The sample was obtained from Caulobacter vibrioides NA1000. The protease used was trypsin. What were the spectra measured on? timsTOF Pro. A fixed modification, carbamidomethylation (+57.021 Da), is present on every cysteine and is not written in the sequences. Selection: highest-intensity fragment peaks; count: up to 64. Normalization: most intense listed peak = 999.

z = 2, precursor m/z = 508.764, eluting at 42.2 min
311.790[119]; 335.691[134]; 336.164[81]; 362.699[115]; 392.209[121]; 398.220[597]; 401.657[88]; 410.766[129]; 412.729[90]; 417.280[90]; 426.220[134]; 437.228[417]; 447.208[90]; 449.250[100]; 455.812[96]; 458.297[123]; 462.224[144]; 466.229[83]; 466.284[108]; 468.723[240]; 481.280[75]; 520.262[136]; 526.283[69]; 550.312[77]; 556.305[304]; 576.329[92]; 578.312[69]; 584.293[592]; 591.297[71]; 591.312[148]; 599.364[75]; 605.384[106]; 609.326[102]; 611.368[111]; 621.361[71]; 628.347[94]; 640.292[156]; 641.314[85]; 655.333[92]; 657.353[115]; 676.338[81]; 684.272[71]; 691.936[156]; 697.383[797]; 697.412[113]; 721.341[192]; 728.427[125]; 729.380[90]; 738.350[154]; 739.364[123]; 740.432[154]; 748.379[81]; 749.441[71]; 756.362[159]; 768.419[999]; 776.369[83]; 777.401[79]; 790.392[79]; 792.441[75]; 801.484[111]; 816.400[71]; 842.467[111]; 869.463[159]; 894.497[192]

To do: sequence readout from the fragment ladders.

Precursor m/z 508.764, charge 2+, neutral mass 1015.513 Da.

b-ion series, N-terminus onward, starting at 1.007 (a proton):
b 398.220: +397.213 = a gap, not read here
b 584.293: +186.073 = W
b 697.383: +113.090 = L/I
b 768.419: +71.036 = A
b 869.463: +101.044 = T
From: last b ion; to: whole peptide (MH+ - H2O); difference: 129.05 = E

Partial sequence: [gap 397.213]WLATE. L stands for leucine or isoleucine, which have the same mass.

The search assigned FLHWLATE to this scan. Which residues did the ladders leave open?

397.213 Da is FLH, whose residues add up to 397.211.
Whole peptide: calculated 1015.513 Da, measured 1015.513.

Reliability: 0.99
Assignments: 398.220 (b3), 426.220 (y7-H2O++), 437.228 (internal LHW), 550.312 (internal LHWL), 556.305 (a4), 584.293 (b4), 697.383 (b5), 738.350 (y6-H2O), 756.362 (y6), 768.419 (b6), 869.463 (b7)